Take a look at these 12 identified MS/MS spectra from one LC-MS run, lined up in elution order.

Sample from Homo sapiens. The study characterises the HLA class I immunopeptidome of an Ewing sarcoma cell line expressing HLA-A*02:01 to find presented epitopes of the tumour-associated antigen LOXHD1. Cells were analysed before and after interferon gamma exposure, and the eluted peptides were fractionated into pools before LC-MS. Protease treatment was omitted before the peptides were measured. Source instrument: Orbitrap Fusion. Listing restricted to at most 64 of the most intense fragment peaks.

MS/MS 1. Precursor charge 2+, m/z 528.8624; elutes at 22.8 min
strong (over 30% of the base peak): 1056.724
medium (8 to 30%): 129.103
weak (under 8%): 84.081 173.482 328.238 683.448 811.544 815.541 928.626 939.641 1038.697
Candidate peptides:
1. KLLEKAKKV, 0.90
Monoisotopic mass: 1055.7067 Da
Identified fragments: y7 at 815.541, y8 at 928.626, b6 at 683.448, b7 at 811.544, b8 at 939.641, precursor at 1056.724, imm(K-NH3) at 84.081

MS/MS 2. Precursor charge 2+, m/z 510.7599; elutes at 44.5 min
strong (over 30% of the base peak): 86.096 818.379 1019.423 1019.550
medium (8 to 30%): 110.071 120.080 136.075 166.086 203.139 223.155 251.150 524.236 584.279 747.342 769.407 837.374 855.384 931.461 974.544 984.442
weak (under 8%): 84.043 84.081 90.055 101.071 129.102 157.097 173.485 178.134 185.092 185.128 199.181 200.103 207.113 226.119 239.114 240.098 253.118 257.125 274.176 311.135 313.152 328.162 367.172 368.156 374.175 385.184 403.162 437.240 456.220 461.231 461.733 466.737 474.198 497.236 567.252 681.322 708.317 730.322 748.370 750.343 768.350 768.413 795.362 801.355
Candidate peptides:
1. AQQQQYALA, 0.99
Monoisotopic mass: 1019.5036 Da
Identified fragments: y1 at 90.055, y2 at 203.139, y3 at 274.176, y4 at 437.240, b2 at 200.103, b3 at 328.162, b4 at 456.220, b5 at 584.279, b6 at 747.342, b7 at 818.379, b8 at 931.461, y2-H2O at 185.128, b3-NH3 at 311.135, b5-NH3 at 567.252, b6-NH3 at 730.322, b7-NH3 at 801.355, internal QQQ at 385.184, imm(Q-NH3) at 84.043, imm(L/I) at 86.096, imm(Q) at 101.071, imm(Y) at 136.075

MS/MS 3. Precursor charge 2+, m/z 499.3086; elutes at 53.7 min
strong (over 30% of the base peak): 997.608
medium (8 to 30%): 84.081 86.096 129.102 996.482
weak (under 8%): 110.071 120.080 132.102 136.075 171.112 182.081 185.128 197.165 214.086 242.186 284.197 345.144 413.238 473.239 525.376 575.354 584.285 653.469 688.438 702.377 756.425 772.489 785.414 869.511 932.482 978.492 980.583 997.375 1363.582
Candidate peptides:
1. KLAVLKYY, 0.90
Monoisotopic mass: 996.6008 Da
Identified fragments: y1 at 182.081, y2 at 345.144, y3 at 473.239, y6 at 756.425, y7 at 869.511, b2 at 242.186, b5 at 525.376, b6 at 653.469, precursor at 997.608, imm(K-NH3) at 84.081, imm(L/I) at 86.096, imm(Y) at 136.075

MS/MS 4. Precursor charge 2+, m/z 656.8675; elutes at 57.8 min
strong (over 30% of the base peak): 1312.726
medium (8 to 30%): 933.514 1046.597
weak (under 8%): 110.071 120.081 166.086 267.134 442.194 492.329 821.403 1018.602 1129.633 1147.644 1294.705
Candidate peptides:
1. KLIHPTENITF, 0.90
Monoisotopic mass: 1311.7187 Da
Identified fragments: y1 at 166.086, y2 at 267.134, y7 at 821.403, b4 at 492.329, b8 at 933.514, b9 at 1046.597, b10 at 1147.644, b10-H2O at 1129.633, a9 at 1018.602, precursor at 1312.726, internal PTEN at 442.194, imm(H) at 110.071, imm(F) at 120.081

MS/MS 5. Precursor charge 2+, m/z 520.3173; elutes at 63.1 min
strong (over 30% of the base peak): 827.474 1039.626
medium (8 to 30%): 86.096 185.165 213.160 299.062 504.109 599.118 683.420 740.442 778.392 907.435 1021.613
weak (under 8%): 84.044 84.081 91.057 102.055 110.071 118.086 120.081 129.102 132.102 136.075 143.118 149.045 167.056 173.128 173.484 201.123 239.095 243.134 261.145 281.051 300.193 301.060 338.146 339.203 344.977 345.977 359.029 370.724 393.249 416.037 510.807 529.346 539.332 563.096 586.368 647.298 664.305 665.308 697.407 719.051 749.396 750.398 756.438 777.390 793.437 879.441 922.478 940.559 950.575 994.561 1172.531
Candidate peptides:
1. VLSGPGGLLRA, 0.99
Monoisotopic mass: 1038.6186 Da
Identified fragments: y5 at 529.346, y6 at 586.368, y7 at 683.420, y8 at 740.442, y8(2+) at 370.724, y9 at 827.474, y10 at 940.559, b2 at 213.160, b3 at 300.193, b10 at 950.575, b4-H2O at 339.203, a2 at 185.165, precursor at 1039.626, imm(L/I) at 86.096

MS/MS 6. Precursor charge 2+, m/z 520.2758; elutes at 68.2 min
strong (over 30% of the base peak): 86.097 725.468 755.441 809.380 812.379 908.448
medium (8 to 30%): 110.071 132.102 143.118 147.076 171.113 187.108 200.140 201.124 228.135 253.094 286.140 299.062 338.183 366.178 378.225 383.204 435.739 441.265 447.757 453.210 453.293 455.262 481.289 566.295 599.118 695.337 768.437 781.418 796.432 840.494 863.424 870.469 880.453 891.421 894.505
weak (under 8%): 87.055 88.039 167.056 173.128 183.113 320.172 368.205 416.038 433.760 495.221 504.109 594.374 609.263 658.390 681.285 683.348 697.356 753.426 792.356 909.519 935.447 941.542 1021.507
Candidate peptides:
1. SIHDIENVL, 0.99
Monoisotopic mass: 1038.5346 Da
Identified fragments: y1 at 132.102, b2 at 201.124, b3 at 338.183, b4 at 453.210, b5 at 566.295, b6 at 695.337, b7 at 809.380, b8 at 908.448, b2-H2O at 183.113, b3-H2O at 320.172, b7-NH3 at 792.356, b8-NH3 at 891.421, a2 at 173.128, a8 at 880.453, internal IHD at 366.178, internal HDIE at 495.221, imm(L/I) at 86.097, imm(N) at 87.055, imm(D) at 88.039, imm(H) at 110.071
Probable second peptide in the scan: VTDPRNILL, charge 2, m/z 520.81; its peaks: b6 at 683.348, y6 at 725.468, b7 at 796.432, y7 at 840.494, b8 at 909.519, y8 at 941.542

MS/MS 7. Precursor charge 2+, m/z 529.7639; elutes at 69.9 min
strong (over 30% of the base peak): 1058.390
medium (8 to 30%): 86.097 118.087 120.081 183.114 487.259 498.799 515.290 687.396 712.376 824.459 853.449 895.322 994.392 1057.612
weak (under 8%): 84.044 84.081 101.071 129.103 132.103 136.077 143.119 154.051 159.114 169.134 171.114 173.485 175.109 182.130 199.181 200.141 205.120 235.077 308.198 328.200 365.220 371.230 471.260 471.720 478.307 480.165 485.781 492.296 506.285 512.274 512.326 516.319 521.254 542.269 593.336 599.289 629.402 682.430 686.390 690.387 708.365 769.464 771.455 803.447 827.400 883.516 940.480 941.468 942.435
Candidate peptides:
1. SM[Oxidation]PPIGLDNV, 0.90
Monoisotopic mass: 1057.5114 Da
Identified fragments: y1 at 118.087, y8 at 824.459, b2 at 235.077, b5 at 542.269, b6 at 599.289, b7 at 712.376, b8 at 827.400, precursor-NH3(2+) at 521.254, imm(L/I) at 86.097

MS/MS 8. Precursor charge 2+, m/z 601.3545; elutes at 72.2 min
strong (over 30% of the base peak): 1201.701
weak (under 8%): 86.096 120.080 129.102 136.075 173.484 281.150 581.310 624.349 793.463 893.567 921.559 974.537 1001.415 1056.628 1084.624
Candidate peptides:
1. KVGTFKFIYV, 0.90
Monoisotopic mass: 1200.6907 Da
Identified fragments: y2 at 281.150, y8 at 974.537, b8 at 921.559, b9 at 1084.624, a8 at 893.567, a9 at 1056.628, precursor at 1201.701, imm(L/I) at 86.096, imm(F) at 120.080, imm(Y) at 136.075

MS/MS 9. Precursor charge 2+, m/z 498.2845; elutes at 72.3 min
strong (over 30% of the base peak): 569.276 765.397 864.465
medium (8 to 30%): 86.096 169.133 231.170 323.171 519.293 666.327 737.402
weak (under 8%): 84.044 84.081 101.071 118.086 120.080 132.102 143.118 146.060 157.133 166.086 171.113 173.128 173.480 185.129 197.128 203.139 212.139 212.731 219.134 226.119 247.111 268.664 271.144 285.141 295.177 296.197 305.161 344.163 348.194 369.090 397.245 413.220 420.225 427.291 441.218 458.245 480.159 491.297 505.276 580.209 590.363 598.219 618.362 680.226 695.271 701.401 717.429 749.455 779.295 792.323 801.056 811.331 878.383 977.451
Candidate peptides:
1. VM[Oxidation]PPQPVVL, 0.99
Monoisotopic mass: 994.5521 Da
Identified fragments: y1 at 132.102, y2 at 231.170, y4 at 427.291, y7 at 749.455, b2 at 247.111, b3 at 344.163, b4 at 441.218, b5 at 569.276, b6 at 666.327, b7 at 765.397, b8 at 864.465, b5-CH4SO at 505.276, b7-CH4SO at 701.401, a4 at 413.220, a7 at 737.402, internal PV-CO at 169.133, internal PV at 197.128, internal PQ at 226.119, internal PVV at 296.197, internal PPQ at 323.171, internal PPQP at 420.225, internal PPQPV at 519.293, internal PPQPVV at 618.362, imm(Q-NH3) at 84.044, imm(L/I) at 86.096, imm(Q) at 101.071

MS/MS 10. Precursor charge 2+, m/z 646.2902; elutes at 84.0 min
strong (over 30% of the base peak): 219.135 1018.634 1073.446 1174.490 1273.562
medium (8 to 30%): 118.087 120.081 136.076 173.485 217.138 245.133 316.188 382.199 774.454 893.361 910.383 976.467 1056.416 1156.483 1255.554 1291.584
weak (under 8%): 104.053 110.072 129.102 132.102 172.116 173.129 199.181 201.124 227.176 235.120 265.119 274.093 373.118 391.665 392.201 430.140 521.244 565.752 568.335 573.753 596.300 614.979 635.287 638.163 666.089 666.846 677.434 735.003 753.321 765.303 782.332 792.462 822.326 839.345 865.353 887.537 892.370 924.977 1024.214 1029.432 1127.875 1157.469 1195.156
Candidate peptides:
1. MLFENM[Oxidation]GAYTV, 0.99
Monoisotopic mass: 1290.5624 Da
Identified fragments: y1 at 118.087, y2 at 219.135, y3 at 382.199, b2 at 245.133, b3 at 392.201, b4 at 521.244, b5 at 635.287, b7 at 839.345, b8 at 910.383, b9 at 1073.446, b10 at 1174.490, y2-H2O at 201.124, y7-H2O at 753.321, y9-H2O at 1029.432, b6-NH3 at 765.303, b7-NH3 at 822.326, b8-H2O at 892.370, b8-NH3 at 893.361, b9-NH3 at 1056.416, b10-H2O at 1156.483, b10-NH3 at 1157.469, a2 at 217.138, internal YT at 265.119, imm(M) at 104.053, imm(F) at 120.081, imm(Y) at 136.076

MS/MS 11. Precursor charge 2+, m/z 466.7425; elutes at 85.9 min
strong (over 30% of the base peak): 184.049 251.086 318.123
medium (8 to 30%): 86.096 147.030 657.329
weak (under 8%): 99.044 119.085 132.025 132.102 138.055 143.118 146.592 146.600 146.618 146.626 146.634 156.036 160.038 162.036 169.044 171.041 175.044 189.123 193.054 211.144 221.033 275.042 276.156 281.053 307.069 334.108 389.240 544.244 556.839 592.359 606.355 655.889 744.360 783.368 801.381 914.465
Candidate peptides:
1. AM[Oxidation]DPLLSGL, 0.90
Monoisotopic mass: 931.4685 Da
Identified fragments: y1 at 132.102, y2 at 189.123, y3 at 276.156, y4 at 389.240, b3 at 334.108, b5 at 544.244, b6 at 657.329, b7 at 744.360, b8 at 801.381, b8-H2O at 783.368, imm(L/I) at 86.096

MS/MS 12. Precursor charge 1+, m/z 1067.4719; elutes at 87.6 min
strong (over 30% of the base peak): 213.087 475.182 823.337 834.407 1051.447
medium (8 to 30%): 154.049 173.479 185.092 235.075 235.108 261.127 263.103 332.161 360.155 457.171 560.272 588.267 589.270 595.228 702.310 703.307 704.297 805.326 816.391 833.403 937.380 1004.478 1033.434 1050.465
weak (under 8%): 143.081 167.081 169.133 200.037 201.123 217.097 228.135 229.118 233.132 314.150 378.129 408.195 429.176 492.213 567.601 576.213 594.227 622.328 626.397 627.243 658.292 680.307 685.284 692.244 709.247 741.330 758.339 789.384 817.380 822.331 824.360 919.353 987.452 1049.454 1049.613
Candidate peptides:
1. SM[Oxidation]PDFDLNL, 0.90
Monoisotopic mass: 1066.4641 Da
Identified fragments: y7 at 833.403, b2 at 235.075, b5 at 594.227, b6 at 709.247, b7 at 822.331, y2-H2O at 228.135, b5-H2O at 576.213, b7-CH4SO at 758.339, b8-NH3 at 919.353, precursor-H2O at 1049.454